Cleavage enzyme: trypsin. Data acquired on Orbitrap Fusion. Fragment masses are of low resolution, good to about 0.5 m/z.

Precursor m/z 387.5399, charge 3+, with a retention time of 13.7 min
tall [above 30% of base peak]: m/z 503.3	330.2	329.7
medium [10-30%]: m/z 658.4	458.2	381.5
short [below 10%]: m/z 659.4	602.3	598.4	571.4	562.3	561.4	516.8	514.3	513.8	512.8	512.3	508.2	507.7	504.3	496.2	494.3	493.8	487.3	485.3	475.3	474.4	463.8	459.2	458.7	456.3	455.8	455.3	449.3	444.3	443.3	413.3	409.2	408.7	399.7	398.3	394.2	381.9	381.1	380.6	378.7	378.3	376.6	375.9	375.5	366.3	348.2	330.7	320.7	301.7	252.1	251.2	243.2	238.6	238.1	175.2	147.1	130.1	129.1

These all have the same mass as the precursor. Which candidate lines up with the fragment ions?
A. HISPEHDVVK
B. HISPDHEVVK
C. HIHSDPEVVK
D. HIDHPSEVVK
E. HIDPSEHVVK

Best fit: D

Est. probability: 99%
Peak annotations: 147.1 (y1), 238.1 (y4++), 251.2 (b2), 252.1 (b4++), 329.7 (y6++), 348.2 (b3-H2O), 366.3 (b3), 381.5 (precursor-H2O+++), 398.3 (y7++), 408.7 (b7++), 455.8 (y8++), 458.2 (b8++), 474.4 (y4), 485.3 (b4-H2O), 503.3 (b4), 504.3 (b4 M+1), 507.7 (b9++), 512.3 (y9++), 561.4 (y5), 562.3 (y5 M+1), 658.4 (y6), 659.4 (y6 M+1)